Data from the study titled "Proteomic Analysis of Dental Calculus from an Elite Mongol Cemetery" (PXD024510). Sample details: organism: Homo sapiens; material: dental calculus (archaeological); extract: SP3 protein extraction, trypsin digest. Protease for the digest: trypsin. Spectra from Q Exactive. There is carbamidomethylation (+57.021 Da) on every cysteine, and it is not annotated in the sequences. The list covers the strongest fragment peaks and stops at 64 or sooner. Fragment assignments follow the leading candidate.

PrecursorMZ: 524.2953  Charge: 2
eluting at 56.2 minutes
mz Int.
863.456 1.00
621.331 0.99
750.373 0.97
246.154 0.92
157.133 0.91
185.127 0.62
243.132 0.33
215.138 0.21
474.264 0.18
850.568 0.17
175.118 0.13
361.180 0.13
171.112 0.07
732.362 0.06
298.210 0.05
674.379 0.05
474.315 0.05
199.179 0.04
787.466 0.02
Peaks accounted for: y1 175.12, y2 246.15, y3 361.18, y4 474.26, y5 621.33, y6 750.37, y7 863.46, b2 185.13, b3 298.21, y6-H2O 732.36, a2 157.13, int. IE-CO 215.14, int. IE 243.13
Ranked matches:
- AIIEFIDAR (high)
Modified residues: none; Monoisotopic mass: 1046.5760 Da; Explained intensity: 94%; Backbone bonds with an ion: 7 of 8; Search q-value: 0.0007; Order taken from the database: A1-I2